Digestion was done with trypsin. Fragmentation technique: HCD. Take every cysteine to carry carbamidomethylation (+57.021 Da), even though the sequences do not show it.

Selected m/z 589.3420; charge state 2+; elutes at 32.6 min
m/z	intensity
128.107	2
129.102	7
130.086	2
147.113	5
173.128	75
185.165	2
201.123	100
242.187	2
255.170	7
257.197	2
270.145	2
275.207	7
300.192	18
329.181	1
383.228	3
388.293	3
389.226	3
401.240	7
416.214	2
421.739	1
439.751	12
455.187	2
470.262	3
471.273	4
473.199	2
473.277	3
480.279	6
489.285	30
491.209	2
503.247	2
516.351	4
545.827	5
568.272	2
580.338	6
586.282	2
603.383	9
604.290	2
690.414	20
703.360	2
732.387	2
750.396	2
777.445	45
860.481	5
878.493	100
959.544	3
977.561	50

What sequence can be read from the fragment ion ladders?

Given a precursor m/z of 589.3420 and a charge of 2+, the neutral mass equals 1176.669 Da.

The y-ion series, read from the C-terminus, with a start of 19.018 (water plus a proton):
y1 147.113: +128.095 = K
y2 275.207: +128.094 = K
y3 388.293: +113.086 = L/I
y? 516.351: +128.058 = a gap that may be Q, or A + G (this step gives no order)
y? 603.383: +87.032 = S
y? 690.414: +87.031 = S
y? 777.445: +87.031 = S
y? 878.493: +101.048 = T
y? 977.561: +99.068 = V
Interval from the last y ion to the full peptide (MH+): 200.12 = a gap that may be L/I + S, or T + V (this step gives no order)

Here is the b series, read from the N-terminus and starting from a proton (1.007):
b2 201.123: +200.116 = a gap that may be L/I + S, or T + V (this step gives no order)
b3 300.192: +99.069 = V
b4 401.240: +101.048 = T

These singly charged ions give only part of the sequence: [200.116]VTSSS[128.058]LKK. I and L are not distinguished.

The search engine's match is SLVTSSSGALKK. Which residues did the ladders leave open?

200.116 = SL (calculated 200.116)
128.058 = GA (calculated 128.059)
Calculated mass 1176.671 Da; observed 1176.669 Da.

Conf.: 99%
Interpreted peaks: 147.11 (y1) | 275.21 (y2) | 388.29 (y3) | 516.35 (y5) | 603.38 (y6) | 690.41 (y7) | 777.45 (y8) | 389.23 (y8²⁺) | 878.49 (y9) | 439.75 (y9²⁺) | 977.56 (y10) | 489.29 (y10²⁺) | 545.83 (y11²⁺) | 201.12 (b2) | 300.19 (b3) | 401.24 (b4) | 129.10 (y1-H2O) | 130.09 (y1-NH3) | 257.20 (y2-H2O) | 860.48 (y9-H2O) | 959.54 (y10-H2O) | 480.28 (y10-H2O²⁺) | 383.23 (b4-H2O) | 470.26 (b5-H2O) | 173.13 (a2) | 580.34 (precursor-H2O²⁺) | 242.19 (int. LK) | 329.18 (int. SGAL)